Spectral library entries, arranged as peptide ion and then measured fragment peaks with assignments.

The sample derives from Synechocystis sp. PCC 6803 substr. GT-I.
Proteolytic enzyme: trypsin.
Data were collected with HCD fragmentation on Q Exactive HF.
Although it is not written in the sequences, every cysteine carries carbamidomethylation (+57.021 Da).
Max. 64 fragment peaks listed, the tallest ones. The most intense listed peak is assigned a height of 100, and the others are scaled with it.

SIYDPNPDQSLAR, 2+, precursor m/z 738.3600
128.1070 2
136.0757 31 imm(Y)
167.0818 1
173.1286 82 a2
175.1191 4 y1
184.1084 4 int PN-CO
201.1236 41 b2
209.5281 5
209.5410 4
212.1031 26 int PN
233.1647 2
246.1560 3 y2
251.1026 3 int YD-CO
279.0976 9 int YD
319.1639 1
327.1297 1 int DPN
359.2399 1 y3
364.1875 5 b3
393.7081 6 y7++
442.2175 1 y8-NH3++
446.2720 4 y4
450.7306 3 y8++
479.2142 5 b4
490.1930 1 int YDPN
499.2567 32 y9++
556.7700 4 y10++
574.3306 14 y5
629.7871 1 y11-NH3++
689.3558 3 y6
729.8481 1 p-NH3++
786.4105 58 y7
883.4193 1 y8-NH3
900.4533 11 y8
911.4197 3
980.4839 2 y9-NH3
997.5062 100 y9
1112.5326 21 y10
1275.5958 17 y11
Assignment confidence: 0.99

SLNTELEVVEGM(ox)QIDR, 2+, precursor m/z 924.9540
173.1287 48 a2
175.1191 36 y1
183.1493 8
198.0875 14 int NT-H2O
201.1235 35 b2
216.0982 31 int NT
231.0976 6 int TE
258.1453 6
290.1463 16 y2
315.1663 19 b3
327.1304 11 int NTE-H2O
345.1413 16 int NTE
359.1920 10
375.2032 6
398.2032 22 b4-H2O
403.2310 7 y3
416.2143 20 b4
440.2136 8
458.2234 12 int LNTE
509.2350 11
510.2202 8
527.2466 41 b5-H2O
531.2895 12 y4
535.3034 18
545.2579 21 b5
560.3148 8
572.3024 23
587.2661 10
623.3022 7
640.3302 17 b6-H2O
641.3135 11 b6-NH3
658.3399 13 b6
671.3466 27 y6-CH4SO
678.3243 9 y5
735.3453 65 y6
758.3691 7
769.3721 16 b7-H2O
770.3624 14 b7-NH3
787.3860 13 b7
800.3902 35 y7-CH4SO
859.4651 16
864.3881 78 y7
868.4395 10 b8-H2O
869.4286 9 b8-NH3
872.4457 6
886.4531 10 b8
889.4768 10
899.4579 47 y8-CH4SO
963.4562 100 y8
998.5273 35 y9-CH4SO
1062.5256 66 y9
1069.5999 48
1127.5695 38 y10-CH4SO
1173.5555 9 y10-H2O
1191.5684 77 y10
1227.6678 7
1240.6541 36 y11-CH4SO
1304.6527 54 y11
1344.7151 37
1369.6985 12 y12-CH4SO
1427.7878 20
1433.6952 21 y12
1470.7375 8 y13-CH4SO
1534.7417 13 y13
Assignment confidence: 0.99